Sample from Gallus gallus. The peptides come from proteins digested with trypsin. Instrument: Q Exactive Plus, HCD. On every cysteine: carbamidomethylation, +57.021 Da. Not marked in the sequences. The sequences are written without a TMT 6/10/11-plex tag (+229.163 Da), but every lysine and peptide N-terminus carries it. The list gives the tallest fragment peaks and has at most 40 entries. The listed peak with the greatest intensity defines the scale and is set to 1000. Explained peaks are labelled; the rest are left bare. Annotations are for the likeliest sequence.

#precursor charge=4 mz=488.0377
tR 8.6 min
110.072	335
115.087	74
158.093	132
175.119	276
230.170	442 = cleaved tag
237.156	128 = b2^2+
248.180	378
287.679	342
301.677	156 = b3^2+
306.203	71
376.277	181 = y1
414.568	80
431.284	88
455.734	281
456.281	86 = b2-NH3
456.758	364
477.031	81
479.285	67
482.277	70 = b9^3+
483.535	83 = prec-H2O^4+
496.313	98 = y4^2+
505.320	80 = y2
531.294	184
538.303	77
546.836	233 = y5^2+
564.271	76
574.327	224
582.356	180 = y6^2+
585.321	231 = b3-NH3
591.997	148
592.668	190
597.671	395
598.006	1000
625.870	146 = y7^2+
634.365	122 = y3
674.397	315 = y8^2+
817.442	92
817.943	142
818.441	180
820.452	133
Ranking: {"SREPSATKEEK": "99%"}
Modifications: only the fixed ones
Backbone bonds with an ion: 9 of 10
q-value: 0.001
Protein match: DNA repair and recombination protein RAD54B (RAD54B, Q9DG67)
Position in protein: 506-516
Stretches of unproven order: S1-R2